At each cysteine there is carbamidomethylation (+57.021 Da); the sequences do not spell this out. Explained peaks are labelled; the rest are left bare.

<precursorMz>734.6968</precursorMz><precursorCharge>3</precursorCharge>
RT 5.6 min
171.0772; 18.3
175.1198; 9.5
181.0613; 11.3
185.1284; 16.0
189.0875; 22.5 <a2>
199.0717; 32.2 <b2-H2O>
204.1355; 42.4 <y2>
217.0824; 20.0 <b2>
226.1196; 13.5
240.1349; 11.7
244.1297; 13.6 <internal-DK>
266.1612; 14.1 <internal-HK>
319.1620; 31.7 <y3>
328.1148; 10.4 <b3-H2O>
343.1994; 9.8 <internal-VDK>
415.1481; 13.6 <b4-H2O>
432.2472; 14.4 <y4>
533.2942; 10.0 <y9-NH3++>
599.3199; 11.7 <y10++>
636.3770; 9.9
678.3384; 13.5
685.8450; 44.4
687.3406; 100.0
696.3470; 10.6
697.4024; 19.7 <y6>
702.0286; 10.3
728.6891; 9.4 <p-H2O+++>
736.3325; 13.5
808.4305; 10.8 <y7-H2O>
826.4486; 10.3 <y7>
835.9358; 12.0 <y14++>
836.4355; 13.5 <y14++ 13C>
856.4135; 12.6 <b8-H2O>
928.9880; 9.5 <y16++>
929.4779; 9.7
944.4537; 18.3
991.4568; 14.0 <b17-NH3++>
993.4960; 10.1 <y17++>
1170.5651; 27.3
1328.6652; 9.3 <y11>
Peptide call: ESESVDKVMDQKEHKLN(+0.98)GK (confident)
Elemental formula: C91H152N26O35S
Share of listed intensity explained: 53%
Protein's organism: Homo sapiens
Precursor neutral mass: 2201.069 Da

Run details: Derived from Homo sapiens. Protein digestion was performed with trypsin. Fragmentation: HCD.